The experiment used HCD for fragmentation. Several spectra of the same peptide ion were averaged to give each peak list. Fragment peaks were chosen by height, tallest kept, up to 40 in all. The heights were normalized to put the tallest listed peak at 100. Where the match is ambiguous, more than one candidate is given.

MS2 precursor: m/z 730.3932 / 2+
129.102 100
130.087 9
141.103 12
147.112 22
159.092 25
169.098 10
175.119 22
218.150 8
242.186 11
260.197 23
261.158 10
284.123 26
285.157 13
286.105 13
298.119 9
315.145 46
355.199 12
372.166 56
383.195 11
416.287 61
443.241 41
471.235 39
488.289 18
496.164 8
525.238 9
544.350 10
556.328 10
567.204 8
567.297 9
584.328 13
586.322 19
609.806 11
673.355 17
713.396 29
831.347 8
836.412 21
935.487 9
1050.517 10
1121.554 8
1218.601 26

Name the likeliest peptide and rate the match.
- LKPADVYSPEAAAK (prob. 99%)

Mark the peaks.
y1-H2O at 129.102; y1-NH3 at 130.087; y1 at 147.112; y2 at 218.150; b2 at 242.186; PAD internal at 284.123; PADV internal at 383.195; y6 at 586.322; y12^2 at 609.806; y7 at 673.355; y8 at 836.412; y9 at 935.487; y10 at 1050.517; y11 at 1121.554; y12 at 1218.601

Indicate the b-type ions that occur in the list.
b2.

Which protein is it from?
Aerobic respiration control sensor protein ArcB (arcB, P0AEC3), residues 198 to 211.